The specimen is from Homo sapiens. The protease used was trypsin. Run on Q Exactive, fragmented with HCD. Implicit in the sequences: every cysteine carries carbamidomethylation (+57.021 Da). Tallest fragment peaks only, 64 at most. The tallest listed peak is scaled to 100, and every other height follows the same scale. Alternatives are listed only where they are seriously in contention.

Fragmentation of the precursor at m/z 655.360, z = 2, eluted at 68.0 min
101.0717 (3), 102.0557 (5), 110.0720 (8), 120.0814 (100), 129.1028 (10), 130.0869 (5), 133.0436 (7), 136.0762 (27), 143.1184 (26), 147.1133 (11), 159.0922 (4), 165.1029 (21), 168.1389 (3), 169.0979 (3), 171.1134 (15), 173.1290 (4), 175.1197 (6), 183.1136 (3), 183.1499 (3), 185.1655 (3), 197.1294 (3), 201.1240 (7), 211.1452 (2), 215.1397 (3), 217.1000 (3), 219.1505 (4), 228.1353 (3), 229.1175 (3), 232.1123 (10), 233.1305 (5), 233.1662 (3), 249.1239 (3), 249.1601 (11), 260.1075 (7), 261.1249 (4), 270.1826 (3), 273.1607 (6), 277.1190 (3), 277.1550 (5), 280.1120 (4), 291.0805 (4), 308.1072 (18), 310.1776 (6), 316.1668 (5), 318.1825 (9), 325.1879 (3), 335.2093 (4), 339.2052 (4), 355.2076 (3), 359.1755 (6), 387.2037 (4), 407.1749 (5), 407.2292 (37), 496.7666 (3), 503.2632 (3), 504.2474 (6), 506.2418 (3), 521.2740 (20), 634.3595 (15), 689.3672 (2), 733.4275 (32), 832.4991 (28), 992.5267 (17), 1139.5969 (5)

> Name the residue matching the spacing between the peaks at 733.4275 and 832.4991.
The two peaks differ by 99.0716; this matches valine (V), residue mass 99.0684.

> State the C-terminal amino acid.
Lysine [K].

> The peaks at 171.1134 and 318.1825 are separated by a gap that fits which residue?
gap=147.0691; residue=phenylalanine (F); residue mass=147.0684

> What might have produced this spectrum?
* GLFCVVINPYK [very high]

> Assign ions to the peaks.
y1: 147.1133
y2: 310.1776
y3: 407.2292
y4: 521.2740
y5: 634.3595
y6: 733.4275
y7: 832.4991
y8: 992.5267
y8++: 496.7666
y9: 1139.5969
b2: 171.1134
b3: 318.1825
y1-H2O: 129.1028
y1-NH3: 130.0869
y4-H2O: 503.2632
y4-NH3: 504.2474
a2: 143.1184
IN internal: 228.1353
CV-CO internal: 232.1123
PY-CO internal: 233.1305
CV internal: 260.1075
PY internal: 261.1249
FC-CO internal: 280.1120
FC internal: 308.1072
INP internal: 325.1879
CVV internal: 359.1755
FCV internal: 407.1749
FCVV internal: 506.2418
imm F: 120.0814
imm C(cam): 133.0436
imm Y: 136.0762